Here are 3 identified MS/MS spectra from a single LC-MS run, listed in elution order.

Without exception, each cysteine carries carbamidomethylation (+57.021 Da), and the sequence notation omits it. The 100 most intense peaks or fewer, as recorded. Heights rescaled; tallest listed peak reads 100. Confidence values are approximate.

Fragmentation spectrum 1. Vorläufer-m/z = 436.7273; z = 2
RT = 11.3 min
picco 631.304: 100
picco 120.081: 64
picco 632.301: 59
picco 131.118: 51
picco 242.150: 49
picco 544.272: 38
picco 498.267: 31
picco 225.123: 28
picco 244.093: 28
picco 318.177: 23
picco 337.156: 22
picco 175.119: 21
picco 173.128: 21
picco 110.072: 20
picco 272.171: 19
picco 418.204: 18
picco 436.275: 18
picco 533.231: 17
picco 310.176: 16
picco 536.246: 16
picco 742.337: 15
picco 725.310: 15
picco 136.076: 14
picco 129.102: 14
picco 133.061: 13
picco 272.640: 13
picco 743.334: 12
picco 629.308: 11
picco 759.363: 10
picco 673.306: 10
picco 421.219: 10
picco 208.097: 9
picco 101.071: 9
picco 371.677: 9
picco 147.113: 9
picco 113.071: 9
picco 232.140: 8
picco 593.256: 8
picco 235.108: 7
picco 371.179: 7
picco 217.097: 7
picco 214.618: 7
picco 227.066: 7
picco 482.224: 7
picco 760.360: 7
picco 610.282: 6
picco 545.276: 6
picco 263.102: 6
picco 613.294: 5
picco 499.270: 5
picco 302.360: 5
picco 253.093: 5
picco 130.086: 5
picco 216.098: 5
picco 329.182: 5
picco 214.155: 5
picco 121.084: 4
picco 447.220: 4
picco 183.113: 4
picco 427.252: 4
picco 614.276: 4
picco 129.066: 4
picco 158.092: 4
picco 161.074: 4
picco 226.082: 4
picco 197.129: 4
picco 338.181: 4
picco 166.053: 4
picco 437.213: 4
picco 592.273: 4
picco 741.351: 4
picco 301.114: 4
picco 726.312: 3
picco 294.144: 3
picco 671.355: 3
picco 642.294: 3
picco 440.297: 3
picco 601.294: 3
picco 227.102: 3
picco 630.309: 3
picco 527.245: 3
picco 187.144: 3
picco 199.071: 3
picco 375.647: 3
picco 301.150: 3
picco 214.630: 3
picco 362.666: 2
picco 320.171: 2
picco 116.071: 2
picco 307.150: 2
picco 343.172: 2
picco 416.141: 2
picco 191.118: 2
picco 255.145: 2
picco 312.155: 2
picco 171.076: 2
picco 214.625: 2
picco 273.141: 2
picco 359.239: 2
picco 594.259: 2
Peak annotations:
175.119	y1+ +R
318.177	y2+ +E(me)
447.220	y3+ +E
544.272	y4+ +P
272.640	y4++
631.304	y5+ +S
759.363	y6+ +Q
242.150	b2+ +LQ
329.182	b3+ +S
158.092	y1-NH3+
301.150	y2-NH3+
527.245	y4-NH3+
613.294	y5-H2O+
614.276	y5-NH3+
307.150	y5-H2O++
741.351	y6-H2O+
742.337	y6-NH3+
371.179	y6-H2O++
225.123	b2-NH3+
312.155	b3-NH3+
214.155	a2+
101.071	immonium Q
273.141	y4++ isotope
545.276	y4+ isotope
760.360	y6+ isotope
Ranked matches:
1. LQSPEE(me)R 0.90
Molecular formula: C36H61N11O14; Theoretical neutral mass: 871.4399 Da; Intensity explained: 34%; Precursor neutral mass: 871.440 Da

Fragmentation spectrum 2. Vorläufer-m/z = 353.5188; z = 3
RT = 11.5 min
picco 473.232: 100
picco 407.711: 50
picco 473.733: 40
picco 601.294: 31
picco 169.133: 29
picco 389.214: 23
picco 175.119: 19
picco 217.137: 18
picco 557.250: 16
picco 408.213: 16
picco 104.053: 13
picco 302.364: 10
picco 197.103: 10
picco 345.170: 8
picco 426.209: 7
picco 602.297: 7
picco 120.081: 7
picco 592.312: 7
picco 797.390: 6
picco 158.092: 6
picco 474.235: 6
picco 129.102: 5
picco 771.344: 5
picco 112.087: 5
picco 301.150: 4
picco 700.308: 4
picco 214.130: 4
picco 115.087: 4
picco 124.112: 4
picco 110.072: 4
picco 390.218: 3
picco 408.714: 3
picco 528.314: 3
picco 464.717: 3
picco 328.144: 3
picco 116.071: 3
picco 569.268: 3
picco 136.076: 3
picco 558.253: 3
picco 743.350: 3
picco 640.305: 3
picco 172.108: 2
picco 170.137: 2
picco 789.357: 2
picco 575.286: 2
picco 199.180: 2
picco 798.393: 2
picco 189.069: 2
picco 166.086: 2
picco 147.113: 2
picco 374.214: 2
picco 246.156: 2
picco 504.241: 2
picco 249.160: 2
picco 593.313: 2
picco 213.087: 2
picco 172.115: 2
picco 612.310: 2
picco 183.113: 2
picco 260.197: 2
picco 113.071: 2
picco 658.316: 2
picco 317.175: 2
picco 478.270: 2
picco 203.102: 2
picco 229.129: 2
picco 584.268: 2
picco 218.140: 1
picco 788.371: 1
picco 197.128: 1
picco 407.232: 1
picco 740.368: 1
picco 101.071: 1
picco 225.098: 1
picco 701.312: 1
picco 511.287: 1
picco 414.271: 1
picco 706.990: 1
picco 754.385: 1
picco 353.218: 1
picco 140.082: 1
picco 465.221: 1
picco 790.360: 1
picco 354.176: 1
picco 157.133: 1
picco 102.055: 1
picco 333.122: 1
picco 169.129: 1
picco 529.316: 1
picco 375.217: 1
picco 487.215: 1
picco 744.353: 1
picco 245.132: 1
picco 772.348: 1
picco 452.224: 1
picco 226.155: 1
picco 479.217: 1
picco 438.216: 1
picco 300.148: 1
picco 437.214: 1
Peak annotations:
175.119	y1+ +R
246.156	y2+ +A
389.214	y3+ +E(me)
504.241	y4+ +D
601.294	y5+ +P
301.150	y5++
407.711	y7++ +GR
473.232	y8++ +M
245.132	b2+ +IM
158.092	y1-NH3+
229.129	y2-NH3+
487.215	y4-NH3+
584.268	y5-NH3+
740.368	y6-NH3+
797.390	y7-NH3+
464.717	y8-NH3++
217.137	a2+
189.069	int MG
213.087	int PD
214.130	int GR
345.170	int MGR
426.209	int GRPD
104.053	immonium M
112.087	immonium R-NH3
218.140	a2+ isotope
390.218	y3+ isotope
408.213	y7++ isotope
408.714	y7++ 2nd isotope
465.221	y8-NH3++ isotope
473.733	y8++ isotope
474.235	y8++ 2nd isotope
602.297	y5+ isotope
798.393	y7-NH3+ isotope
Ranked matches:
1. IMGRPDE(me)AR 0.90
Molecular formula: C43H75N15O14S; Theoretical neutral mass: 1057.5339 Da; Intensity explained: 68%; Precursor neutral mass: 1057.535 Da

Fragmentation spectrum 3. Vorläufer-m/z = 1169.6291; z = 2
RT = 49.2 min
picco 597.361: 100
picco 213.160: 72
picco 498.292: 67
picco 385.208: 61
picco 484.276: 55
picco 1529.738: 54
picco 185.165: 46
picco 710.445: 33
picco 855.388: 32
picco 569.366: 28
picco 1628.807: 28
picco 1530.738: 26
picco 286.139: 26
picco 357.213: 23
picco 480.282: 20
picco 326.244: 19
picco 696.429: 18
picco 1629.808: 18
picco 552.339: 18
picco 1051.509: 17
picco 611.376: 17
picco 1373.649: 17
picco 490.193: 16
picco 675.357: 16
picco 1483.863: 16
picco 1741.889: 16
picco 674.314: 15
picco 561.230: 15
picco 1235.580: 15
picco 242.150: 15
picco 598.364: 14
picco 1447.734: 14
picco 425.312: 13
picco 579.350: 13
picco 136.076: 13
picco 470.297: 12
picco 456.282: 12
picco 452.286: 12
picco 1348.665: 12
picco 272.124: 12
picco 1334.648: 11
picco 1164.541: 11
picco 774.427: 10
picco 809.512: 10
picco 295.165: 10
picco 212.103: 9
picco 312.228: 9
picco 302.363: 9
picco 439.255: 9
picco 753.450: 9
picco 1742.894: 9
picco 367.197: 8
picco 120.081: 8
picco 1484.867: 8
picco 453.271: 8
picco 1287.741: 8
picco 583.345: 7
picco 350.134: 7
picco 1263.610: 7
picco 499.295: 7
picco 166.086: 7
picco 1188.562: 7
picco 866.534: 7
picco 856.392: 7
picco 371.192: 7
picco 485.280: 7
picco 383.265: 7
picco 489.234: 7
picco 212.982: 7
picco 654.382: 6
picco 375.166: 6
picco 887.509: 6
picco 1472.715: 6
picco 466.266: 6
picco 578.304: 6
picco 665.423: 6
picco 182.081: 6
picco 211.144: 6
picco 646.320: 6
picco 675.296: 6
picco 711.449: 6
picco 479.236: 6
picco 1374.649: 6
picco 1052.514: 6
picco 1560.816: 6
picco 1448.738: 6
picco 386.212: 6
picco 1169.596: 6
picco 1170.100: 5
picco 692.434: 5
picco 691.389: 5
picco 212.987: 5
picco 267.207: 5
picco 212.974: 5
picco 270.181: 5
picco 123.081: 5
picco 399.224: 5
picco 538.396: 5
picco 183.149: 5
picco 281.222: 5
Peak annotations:
182.081	y1+ +Y
295.165	y2+ +L
855.388	y7+
1051.509	y9+ +PV
1188.562	y10+ +H
1373.649	y12+ +NA
1472.715	y13+ +V
1529.738	y14+ +G
1628.807	y15+ +V
1741.889	y16+ +I
213.160	b2+ +IV
326.244	b3+ +L
383.265	b4+ +G
498.292	b5+ +D
597.361	b6+ +V
710.445	b7+ +I
809.512	b8+ +V
866.534	b9+ +G
1287.741	b13+
1483.863	b15+ +PV
480.282	b5-H2O+
579.350	b6-H2O+
692.434	b7-H2O+
185.165	a2+
470.297	a5+
569.366	a6+
212.103	int PN
270.181	int VLG
272.124	int GDV
286.139	int LGD
312.228	int VIV
350.134	int YDA
375.166	int PNY
385.208	int VLGD
490.193	int PNYD
561.230	int PNYDA
674.314	int PNYDAL
136.076	immonium Y
386.212	int VLGD isotope
499.295	b5+ isotope
598.364	b6+ isotope
711.449	b7+ isotope
856.392	y7+ isotope
1052.514	y9+ isotope
1374.649	y12+ isotope
1484.867	b15+ isotope
1530.738	y14+ isotope
1629.808	y15+ isotope
1742.894	y16+ isotope
Ranked matches:
1. IVLGDVIVGVNAHPVPNYDALY 0.99
Molecular formula: C109H168N26O31; Theoretical neutral mass: 2337.2369 Da; Intensity explained: 66%; Precursor neutral mass: 2337.244 Da

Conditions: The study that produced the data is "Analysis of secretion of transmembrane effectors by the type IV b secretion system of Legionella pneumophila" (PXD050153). Organism of origin: Legionella pneumophila. The enzyme used for digestion was trypsin. The instrument was Q Exactive, and the fragmentation method was HCD.